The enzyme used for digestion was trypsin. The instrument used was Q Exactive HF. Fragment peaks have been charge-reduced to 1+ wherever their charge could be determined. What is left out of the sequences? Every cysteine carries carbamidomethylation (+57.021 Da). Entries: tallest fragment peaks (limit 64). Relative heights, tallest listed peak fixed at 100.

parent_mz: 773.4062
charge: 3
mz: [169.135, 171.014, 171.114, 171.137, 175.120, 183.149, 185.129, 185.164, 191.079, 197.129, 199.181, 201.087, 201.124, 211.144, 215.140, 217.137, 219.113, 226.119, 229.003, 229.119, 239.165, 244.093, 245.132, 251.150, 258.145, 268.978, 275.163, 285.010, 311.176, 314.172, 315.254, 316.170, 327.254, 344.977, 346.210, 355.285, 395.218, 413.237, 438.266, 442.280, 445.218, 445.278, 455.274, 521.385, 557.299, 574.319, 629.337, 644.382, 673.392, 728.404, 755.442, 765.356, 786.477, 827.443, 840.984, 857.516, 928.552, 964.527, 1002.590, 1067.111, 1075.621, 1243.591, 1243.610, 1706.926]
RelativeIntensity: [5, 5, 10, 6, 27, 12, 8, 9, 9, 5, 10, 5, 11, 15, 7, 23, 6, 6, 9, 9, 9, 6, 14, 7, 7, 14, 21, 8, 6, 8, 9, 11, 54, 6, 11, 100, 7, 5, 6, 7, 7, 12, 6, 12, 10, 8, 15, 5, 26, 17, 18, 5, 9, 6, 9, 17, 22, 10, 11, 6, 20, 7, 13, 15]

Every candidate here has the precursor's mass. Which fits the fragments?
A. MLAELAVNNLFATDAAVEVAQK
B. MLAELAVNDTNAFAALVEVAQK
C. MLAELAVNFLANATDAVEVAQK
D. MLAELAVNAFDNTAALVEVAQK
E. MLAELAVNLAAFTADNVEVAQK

Chosen: B (MLAELAVNDTNAFAALVEVAQK).

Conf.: very high, 99%
Annotation:
| m/z | ion |
|---|---|
| 346.210 | y3 |
| 445.278 | y4 |
| 574.319 | y5 |
| 673.392 | y6 |
| 786.477 | y7 |
| 857.516 | y8 |
| 928.552 | y9 |
| 1075.621 | y10 |
| 245.132 | b2 |
| 316.170 | b3 |
| 445.218 | b4 |
| 629.337 | b6 |
| 728.404 | b7 |
| 1243.591 | b12 |
| 258.145 | y2-17 |
| 557.299 | y5-17 |
| 217.137 | a2 |
| 314.172 | internal LAE |